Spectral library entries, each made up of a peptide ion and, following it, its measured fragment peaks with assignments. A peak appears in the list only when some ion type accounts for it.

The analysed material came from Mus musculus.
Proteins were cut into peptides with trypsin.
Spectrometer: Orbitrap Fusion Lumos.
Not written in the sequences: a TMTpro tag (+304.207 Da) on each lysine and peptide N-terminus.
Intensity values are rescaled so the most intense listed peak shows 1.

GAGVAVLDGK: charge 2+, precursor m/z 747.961
305.214; 0.467 "cleaved tag" / 362.236; 0.170 "b1" / 433.273; 0.276 "b2" / 451.320; 0.914 "y1" / 490.295; 0.373 "b3" / 508.342; 1.000 "y2" / 561.368; 0.271 "a4" / 589.363; 0.718 "b4" / 623.369; 0.379 "y3" / 660.400; 0.735 "b5"
731.476; 0.065 "a6" / 736.453; 0.483 "y4" / 738.954; 0.093 "precursor-H2O^2+" / 759.468; 0.613 "b6" / 835.524; 0.199 "y5" / 872.551; 0.294 "b7" / 906.557; 0.316 "y6" / 987.580; 0.722 "b8" / 1044.596; 0.062 "b9" / 1062.643; 0.165 "y8"
1133.682; 0.076 "y9"
Match confidence: 99%

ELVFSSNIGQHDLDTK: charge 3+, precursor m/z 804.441
110.071; 0.604 "imm(H)" / 120.081; 0.258 "imm(F)" / 202.082; 0.074 "int SN" / 253.093; 0.324 "int HD" / 305.214; 0.466 "cleaved tag" / 406.263; 0.075 "a1" / 434.257; 0.565 "b1" / 438.173; 0.147 "int GQHD" / 451.320; 0.744 "y1" / 481.204; 0.120 "int HDLD"
547.341; 0.620 "b2" / 552.369; 0.665 "y2" / 618.415; 0.112 "a3" / 646.410; 1.000 "b3" / 667.393; 0.355 "y3" / 780.479; 0.382 "y4" / 793.479; 0.455 "b4" / 807.915; 0.083 "b12-NH3^2+" / 862.506; 0.081 "b5-H2O" / 874.459; 0.069 "y13-H2O^2+"
880.512; 0.131 "b5" / 895.507; 0.520 "y5" / 949.530; 0.166 "b6-H2O" / 967.541; 0.084 "b6" / 1032.566; 0.550 "y6" / 1063.576; 0.115 "b7-H2O" / 1081.587; 0.444 "b7" / 1194.669; 0.204 "b8" / 1217.645; 0.278 "y8" / 1251.699; 0.102 "b9"
1379.740; 0.129 "b10" / 1631.832; 0.139 "b12"
Match confidence: 99%